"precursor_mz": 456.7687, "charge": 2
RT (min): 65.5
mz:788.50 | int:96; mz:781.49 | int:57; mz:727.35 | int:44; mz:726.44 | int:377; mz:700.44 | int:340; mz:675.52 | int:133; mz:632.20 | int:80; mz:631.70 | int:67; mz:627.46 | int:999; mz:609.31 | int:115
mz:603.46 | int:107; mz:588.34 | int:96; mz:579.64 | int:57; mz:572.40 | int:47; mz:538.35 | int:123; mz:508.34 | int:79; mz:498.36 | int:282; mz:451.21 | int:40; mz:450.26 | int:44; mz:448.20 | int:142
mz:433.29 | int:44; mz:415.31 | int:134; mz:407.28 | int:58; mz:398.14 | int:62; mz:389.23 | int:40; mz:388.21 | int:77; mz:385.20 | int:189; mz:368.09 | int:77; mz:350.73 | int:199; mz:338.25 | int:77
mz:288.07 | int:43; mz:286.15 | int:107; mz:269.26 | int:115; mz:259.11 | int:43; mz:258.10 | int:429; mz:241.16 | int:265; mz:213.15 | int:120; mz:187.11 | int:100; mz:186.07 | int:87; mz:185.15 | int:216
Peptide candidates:
* WVELPIR | 99%
Elemental formula: C44H69N11O10 | Error: -0.0 ppm | Explained intensity: 48% | Backbone bonds with an ion: 5 of 6 | Source protein: Interferon-induced helicase C domain-containing protein 1 (Ifih1, Q8R5F7) | Location: 1003-1009
Ions assigned:
| m/z | ion |
|---|---|
| 258.10 | a2 |
| 286.15 | b2 |
| 288.07 | y2 |
| 385.20 | y3 |
| 398.14 | b3-NH3 |
| 415.31 | b3 |
| 498.36 | y4 |
| 609.31 | y5-H2O |
| 627.46 | y5 |
| 726.44 | y6 |
| 727.35 | y6 13C |

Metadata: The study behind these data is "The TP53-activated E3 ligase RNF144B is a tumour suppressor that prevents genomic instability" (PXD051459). The biological source of the sample is Mus musculus. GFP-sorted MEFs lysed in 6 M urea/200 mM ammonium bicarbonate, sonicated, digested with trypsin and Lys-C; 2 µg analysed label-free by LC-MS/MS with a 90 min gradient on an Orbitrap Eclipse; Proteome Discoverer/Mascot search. Recorded for this sample: material: oncogene-expressing (E1A, HRas G12V) mouse embryonic fibroblasts; genotype: Rnf144b knockdown (shRNA); medium: DMEM with 10% FBS. The protein sample was treated with trypsin for digestion. Instrument: Orbitrap Eclipse, HCD. Fragment masses are of low resolution, good to about 0.5 m/z.